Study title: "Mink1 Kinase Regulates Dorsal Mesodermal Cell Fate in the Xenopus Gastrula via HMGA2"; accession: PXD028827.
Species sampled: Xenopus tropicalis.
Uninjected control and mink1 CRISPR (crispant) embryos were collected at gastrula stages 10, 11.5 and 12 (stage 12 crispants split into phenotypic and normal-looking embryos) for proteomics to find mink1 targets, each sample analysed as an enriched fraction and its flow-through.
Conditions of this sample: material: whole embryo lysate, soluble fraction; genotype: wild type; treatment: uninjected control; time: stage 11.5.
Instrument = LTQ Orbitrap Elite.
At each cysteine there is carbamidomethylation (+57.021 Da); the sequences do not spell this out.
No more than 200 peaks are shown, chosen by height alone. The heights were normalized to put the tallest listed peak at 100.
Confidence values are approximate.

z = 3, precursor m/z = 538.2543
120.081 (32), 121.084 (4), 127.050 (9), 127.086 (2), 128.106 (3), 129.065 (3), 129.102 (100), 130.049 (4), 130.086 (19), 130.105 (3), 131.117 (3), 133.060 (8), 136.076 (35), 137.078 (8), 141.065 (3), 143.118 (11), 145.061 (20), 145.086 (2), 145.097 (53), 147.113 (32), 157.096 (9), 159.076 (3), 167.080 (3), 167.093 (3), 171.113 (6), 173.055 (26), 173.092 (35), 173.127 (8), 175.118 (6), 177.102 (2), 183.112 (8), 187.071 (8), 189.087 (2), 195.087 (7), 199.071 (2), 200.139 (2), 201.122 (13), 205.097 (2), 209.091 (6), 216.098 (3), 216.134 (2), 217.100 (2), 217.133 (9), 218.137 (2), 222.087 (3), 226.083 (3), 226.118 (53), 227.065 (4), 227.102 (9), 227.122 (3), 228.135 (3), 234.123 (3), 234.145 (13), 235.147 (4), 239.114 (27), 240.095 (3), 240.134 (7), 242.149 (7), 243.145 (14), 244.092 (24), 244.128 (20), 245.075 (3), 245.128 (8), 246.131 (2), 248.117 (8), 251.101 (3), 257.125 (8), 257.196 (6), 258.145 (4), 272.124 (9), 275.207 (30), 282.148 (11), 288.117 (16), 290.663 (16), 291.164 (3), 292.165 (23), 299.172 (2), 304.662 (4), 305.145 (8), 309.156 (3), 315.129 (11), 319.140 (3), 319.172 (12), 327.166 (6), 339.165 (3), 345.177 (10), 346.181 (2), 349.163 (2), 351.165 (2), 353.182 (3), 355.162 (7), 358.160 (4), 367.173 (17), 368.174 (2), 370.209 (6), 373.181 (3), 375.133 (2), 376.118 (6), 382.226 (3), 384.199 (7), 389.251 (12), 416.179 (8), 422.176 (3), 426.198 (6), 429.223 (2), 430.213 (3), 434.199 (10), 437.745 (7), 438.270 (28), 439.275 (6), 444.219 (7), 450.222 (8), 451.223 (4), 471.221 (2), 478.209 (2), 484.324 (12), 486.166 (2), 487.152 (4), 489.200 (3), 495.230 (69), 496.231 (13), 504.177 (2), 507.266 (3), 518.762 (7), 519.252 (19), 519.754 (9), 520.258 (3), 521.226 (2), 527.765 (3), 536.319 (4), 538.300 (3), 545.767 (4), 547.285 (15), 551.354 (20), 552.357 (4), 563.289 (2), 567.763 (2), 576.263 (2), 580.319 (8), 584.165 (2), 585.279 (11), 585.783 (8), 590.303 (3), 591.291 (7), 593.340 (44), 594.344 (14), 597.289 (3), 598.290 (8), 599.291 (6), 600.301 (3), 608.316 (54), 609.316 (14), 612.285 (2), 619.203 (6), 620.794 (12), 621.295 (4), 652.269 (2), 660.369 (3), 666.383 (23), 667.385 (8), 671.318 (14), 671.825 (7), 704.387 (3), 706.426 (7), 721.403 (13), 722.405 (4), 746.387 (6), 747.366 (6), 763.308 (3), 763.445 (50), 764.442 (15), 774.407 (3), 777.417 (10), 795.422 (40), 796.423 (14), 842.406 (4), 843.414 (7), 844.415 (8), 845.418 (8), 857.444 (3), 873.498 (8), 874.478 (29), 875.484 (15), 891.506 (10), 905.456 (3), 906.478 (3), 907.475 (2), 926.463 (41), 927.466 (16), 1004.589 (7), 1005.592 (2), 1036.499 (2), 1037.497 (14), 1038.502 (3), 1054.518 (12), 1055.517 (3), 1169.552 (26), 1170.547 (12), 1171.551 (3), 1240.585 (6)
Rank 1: N[Deamidated]GVTADQMEDIYKK (99%)
Elemental formula: C68H109N17O26S; Theoretical neutral mass: 1611.7450 Da; Precursor error: -2.5 ppm; Bond coverage: 12 of 13
Annotated peaks:
| m/z | ion |
|---|---|
| 147.11 | y_1+ |
| 275.21 | y_2+ |
| 438.27 | y_3+ |
| 551.35 | y_4+ |
| 666.38 | y_5+ |
| 795.42 | y_6+ |
| 926.46 | y_7+ |
| 1054.52 | y_8+ |
| 527.77 | y_8++ |
| 1169.55 | y_9+ |
| 585.28 | y_9++ |
| 1240.59 | y_10+ |
| 620.79 | y_10++ |
| 671.32 | y_11++ |
| 173.06 | b_2+ |
| 272.12 | b_3+ |
| 129.10 | y_1-H2O+ |
| 130.09 | y_1-NH3+ |
| 257.20 | y_2-H2O+ |
| 777.42 | y_6-H2O+ |
| 1037.50 | y_8-NH3+ |
| 518.76 | y_8-H2O++ |
| 519.25 | y_8-NH3++ |
| 612.29 | y_10-NH3++ |
| 355.16 | b_4-H2O+ |
| 426.20 | b_5-H2O+ |
| 145.06 | a_2+ |
| 244.13 | a_3+ |
| 240.13 | int(GVT-H2O) |
| 258.15 | int(GVT) |
| 288.12 | int(TAD) |
| 315.13 | int(ADQ) |
| 358.16 | int(EDI) |
| 375.13 | int(DQM) |
| 376.12 | int(MED) |
| 416.18 | int(TADQ) |
| 489.20 | int(MEDI) |
| 504.18 | int(DQME) |
| 521.23 | int(EDIY) |
| 136.08 | Imm-Y |
| 130.11 | y_1-H2O+ M+1 |
| 137.08 | Imm-Y M+1 |
| 245.13 | a_3+ M+1 |
| 246.13 | a_3+ M+2 |
| 439.28 | y_3+ M+1 |
| 519.75 | y_8-NH3++ M+1 |
| 520.26 | y_8-NH3++ M+2 |
| 552.36 | y_4+ M+1 |
| 585.78 | y_9++ M+1 |
| 621.30 | y_10++ M+1 |
| 667.39 | y_5+ M+1 |
| 671.83 | y_11++ M+1 |
| 796.42 | y_6+ M+1 |
| 927.47 | y_7+ M+1 |
| 1038.50 | y_8-NH3+ M+1 |
| 1055.52 | y_8+ M+1 |
| 1170.55 | y_9+ M+1 |
| 1171.55 | y_9+ M+2 |